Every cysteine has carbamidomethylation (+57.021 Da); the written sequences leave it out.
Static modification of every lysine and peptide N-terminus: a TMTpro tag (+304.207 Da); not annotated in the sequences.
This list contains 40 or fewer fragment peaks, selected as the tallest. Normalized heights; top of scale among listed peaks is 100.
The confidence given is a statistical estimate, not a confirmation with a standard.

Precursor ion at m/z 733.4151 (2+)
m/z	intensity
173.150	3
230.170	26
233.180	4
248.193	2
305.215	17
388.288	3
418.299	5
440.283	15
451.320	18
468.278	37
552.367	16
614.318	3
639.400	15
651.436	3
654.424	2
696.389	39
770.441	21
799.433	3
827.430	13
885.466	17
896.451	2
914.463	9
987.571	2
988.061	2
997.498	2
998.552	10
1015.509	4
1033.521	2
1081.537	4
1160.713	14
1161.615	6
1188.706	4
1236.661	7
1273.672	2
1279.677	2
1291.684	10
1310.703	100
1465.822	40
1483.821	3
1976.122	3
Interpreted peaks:
451.320: y1
552.367: y2
639.400: y3
770.441: y4
885.466: y5
998.552: y6
468.278: b1
696.389: b3
827.430: b4
914.463: b5
1015.509: b6
896.451: b5-H2O
997.498: b6-H2O
440.283: a1
799.433: a4
1465.822: prec
305.215: cleaved tag
Best candidate: YIDMSTK
Probability: 0.99
Chemical formula: C53[13C]14H110N10[15N]4O19S; Theoretical neutral mass: 1464.8143 Da; Bonds covered: 6 of 6; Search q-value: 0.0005; Neutral mass: 1464.816 Da; Residues whose order the peaks leave open: none

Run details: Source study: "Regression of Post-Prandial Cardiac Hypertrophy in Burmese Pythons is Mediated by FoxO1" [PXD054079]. Source organism: Python bivittatus. Conditions of this sample: material: heart ventricle tissue; mixed: pooled feeding timepoints (TMT multiplex). Digestion of the proteins employed trypsin. Tandem mass spectra were obtained on Q Exactive HF-X. These are deconvoluted peaks, so an ion of higher charge, the precursor included, can appear at its 1+ m/z.